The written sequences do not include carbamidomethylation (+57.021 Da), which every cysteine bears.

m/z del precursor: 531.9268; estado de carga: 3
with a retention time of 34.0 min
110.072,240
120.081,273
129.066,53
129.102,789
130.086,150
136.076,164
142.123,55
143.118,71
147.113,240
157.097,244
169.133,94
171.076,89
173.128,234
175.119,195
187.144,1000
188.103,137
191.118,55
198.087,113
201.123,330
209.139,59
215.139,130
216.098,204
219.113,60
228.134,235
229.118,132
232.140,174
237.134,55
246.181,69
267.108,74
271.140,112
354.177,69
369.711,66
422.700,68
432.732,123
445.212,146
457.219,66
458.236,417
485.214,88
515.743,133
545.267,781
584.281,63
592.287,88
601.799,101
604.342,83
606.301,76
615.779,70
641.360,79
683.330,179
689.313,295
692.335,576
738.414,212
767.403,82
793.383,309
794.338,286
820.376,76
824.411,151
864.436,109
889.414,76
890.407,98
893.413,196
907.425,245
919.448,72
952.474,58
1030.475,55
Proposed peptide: VEYGFADDRHSAVK
Probability: 0.90
Not ruled out: none in contention
Modified residues: none | Molecular formula: C70H104N20O23 | Precursor mass error: +0.2 ppm | Explained intensity: 23% | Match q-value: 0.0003 | Protein: UDP-glucose ceramide glucosyltransferase-like 1 (UGGT1, A0A671YMB6) | Residues: 955-968 | Taxon: Sparus aurata | Residues whose order the peaks leave open: V1-E2, G4-A12
Fragment ions: 110.072 -> immonium H; 120.081 -> immonium F; 129.102 -> y1-H2O; 130.086 -> y1-NH3; 136.076 -> immonium Y; 147.113 -> y1; 201.123 -> a2; 229.118 -> b2; 246.181 -> y2; 601.799 -> y11++; 683.330 -> y12++
Probably co-isolated: GVNTFSPEGR, 2+, precursor 532.26. Ions: 157.097 -> b2; 175.119 -> y1; 232.140 -> y2; 271.140 -> b3; 458.236 -> y4; 545.267 -> y5; 692.335 -> y6; 793.383 -> y7; 907.425 -> y8

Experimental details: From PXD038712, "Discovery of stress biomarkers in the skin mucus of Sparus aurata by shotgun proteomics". The material is from Sparus aurata. Experimental condition: material: skin mucus; treatment: hypoxia. The digest was prepared with trypsin. Tandem mass spectra were obtained on Q Exactive.